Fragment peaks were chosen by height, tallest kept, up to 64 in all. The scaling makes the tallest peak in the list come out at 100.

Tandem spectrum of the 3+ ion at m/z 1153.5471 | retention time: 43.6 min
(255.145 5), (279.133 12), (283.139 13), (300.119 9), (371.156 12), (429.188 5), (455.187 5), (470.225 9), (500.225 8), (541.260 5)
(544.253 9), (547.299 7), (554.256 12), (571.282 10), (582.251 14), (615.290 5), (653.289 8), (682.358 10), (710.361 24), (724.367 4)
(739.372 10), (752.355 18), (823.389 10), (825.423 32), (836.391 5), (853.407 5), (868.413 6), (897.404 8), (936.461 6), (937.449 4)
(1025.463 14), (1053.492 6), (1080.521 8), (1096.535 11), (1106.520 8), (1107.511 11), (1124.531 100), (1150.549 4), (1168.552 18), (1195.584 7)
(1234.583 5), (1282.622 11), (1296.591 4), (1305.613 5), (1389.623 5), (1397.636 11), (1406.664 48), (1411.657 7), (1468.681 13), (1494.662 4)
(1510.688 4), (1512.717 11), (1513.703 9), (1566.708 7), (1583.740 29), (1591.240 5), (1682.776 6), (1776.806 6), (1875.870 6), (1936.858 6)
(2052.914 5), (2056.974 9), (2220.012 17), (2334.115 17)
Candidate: AGQEGKPNDQVPGGAPSDAVATESNQQPIAHGAYP
Confidence: 99%
Formula: C146H224N44O54 | Precursor error: +1.7 ppm | Explained intensity: 66% | Species: Sordaria macrospora | Observed mass: 3457.619 Da | Peptide ends: one end was not made by the enzyme
Assignments: 1124.531 b11; 1406.664 b15; 825.423 y8; 1583.740 y15; 752.355 b16 2+; 2220.012 y23-H2O; 1025.463 b10; 283.139 int(PGGA); 554.256 b6-NH3; 371.156 int(APSD); 279.133 y2; 1282.622 y12; 1096.535 a11; 1107.511 b11-NH3; 1512.717 y14; 571.282 b6; 300.119 int(PSD); 544.253 y5; 470.225 int(PSDAV); 1106.520 b11-H2O; 897.404 b9; 1195.584 y11; 547.299 int(PIAHGA); 1411.657 y13; 1566.708 y15-NH3; 1776.806 b19; 1875.870 b20; 936.461 y9-NH3; 1053.492 y21-H2O 2+; 615.290 y6; 541.260 int(PSDAVA); 455.187 int(PNDQ); 429.188 int(HGAY)

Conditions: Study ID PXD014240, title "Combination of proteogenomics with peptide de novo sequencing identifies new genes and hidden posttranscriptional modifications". Taxon: Sordaria macrospora. Conditions of this sample: strain: R19027 (wild type); genotype: wild type; genome: PRJNA391581; material: mycelium; time: 7 days; medium: BMM liquid medium; method: trypsin digestion, pH 8. Proteins were subjected to digestion with trypsin.